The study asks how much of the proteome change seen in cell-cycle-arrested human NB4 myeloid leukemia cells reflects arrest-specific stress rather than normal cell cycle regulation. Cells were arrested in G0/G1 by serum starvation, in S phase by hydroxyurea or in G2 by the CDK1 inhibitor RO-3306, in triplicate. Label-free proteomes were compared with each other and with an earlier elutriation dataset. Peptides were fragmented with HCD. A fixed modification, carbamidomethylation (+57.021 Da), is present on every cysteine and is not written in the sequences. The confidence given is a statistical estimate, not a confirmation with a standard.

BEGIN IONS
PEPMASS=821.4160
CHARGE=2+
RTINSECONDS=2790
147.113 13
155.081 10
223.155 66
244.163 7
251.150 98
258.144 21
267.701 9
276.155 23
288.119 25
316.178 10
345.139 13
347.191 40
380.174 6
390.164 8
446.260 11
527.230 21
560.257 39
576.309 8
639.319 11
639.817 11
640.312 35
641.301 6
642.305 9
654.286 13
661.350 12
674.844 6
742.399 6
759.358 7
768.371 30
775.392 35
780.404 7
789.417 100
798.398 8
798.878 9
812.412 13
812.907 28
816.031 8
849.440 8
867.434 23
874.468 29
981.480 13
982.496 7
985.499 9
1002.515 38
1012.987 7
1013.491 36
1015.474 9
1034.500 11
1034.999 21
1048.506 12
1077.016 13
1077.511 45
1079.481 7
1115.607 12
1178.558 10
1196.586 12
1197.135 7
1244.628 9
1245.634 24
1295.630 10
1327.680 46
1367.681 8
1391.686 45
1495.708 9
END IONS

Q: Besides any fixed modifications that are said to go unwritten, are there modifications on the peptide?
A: Yes. Modification(s): oxidation on M3.

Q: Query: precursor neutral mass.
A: 1640.817 Da, which is the difference m/z − 1.00728 multiplied by 2.

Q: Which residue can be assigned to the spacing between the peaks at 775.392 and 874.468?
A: Taking the difference yields 99.076, in agreement with valine (V), residue mass 99.068.

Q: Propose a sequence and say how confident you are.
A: {"HLM(+15.99)EIQVNGGTVAEK": "99%"}

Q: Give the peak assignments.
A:
ion	m/z
p-CH4SO²⁺	789.417
b2	251.150
a2	223.155
y13-CH4SO	1327.680
b10-H2O	1077.511
y13	1391.686
y3	347.191
y10	1002.515
y8	775.392
b5	640.312
b6	768.371
y9	874.468
p-NH3²⁺	812.907
y2	276.155
b7	867.434
y2-H2O	258.144
b4	527.230
p-H2O²⁺	812.412
b8	981.480
y1	147.113
y7	661.350
b11	1196.586
y11	1115.607
b12-NH3²⁺	639.817
y4	446.260
b12-H2O²⁺	639.319
b12	1295.630
b11-H2O	1178.558
y12	1244.628
y10-NH3	985.499
b14	1495.708
b7-H2O	849.440
b5-CH4SO	576.309
b3-H2O	380.174
b13-H2O²⁺	674.844

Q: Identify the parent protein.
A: Large ribosomal subunit protein uL3 (RPL3, P39023), residues 179 to 193.